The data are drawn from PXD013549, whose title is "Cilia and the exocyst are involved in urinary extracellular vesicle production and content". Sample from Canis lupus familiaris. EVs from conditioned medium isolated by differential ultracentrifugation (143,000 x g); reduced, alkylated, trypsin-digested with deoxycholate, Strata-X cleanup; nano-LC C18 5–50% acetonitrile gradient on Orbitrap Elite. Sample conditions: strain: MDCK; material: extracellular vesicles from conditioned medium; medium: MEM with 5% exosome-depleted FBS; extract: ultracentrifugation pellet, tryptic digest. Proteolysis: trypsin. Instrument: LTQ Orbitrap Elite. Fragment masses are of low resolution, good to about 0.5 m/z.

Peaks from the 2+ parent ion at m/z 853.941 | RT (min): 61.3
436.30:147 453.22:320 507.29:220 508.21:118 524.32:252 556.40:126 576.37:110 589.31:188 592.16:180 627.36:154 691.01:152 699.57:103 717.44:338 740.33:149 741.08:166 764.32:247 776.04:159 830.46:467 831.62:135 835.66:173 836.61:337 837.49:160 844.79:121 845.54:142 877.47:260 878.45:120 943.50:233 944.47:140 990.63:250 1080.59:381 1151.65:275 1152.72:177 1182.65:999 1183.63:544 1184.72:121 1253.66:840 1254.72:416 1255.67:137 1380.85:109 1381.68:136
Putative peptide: [Carbamidomethyl]-VAVNDAHLLQYNHR [0.90]
Modifications: carbamidomethylation on the N-terminus
Formula: C74H115N25O22
Bond coverage: 9 of 13
Order not fixed by the main ion series: N4-D5, Y11-R14
Fragment matches: 556.40 = b5 | 576.37 = y9(2+) | 589.31 = y4 | 627.36 = b6 | 691.01 = y11(2+) | 717.44 = y5 | 740.33 = y12(2+) | 764.32 = b7 | 776.04 = y13(2+) | 830.46 = y6 | 831.62 = y6 isotope | 844.79 = prec-H2O(2+) | 877.47 = b8 | 878.45 = b8 isotope | 943.50 = y7 | 944.47 = y7 isotope | 990.63 = b9 | 1080.59 = y8 | 1151.65 = y9 | 1152.72 = y9 isotope | 1380.85 = y11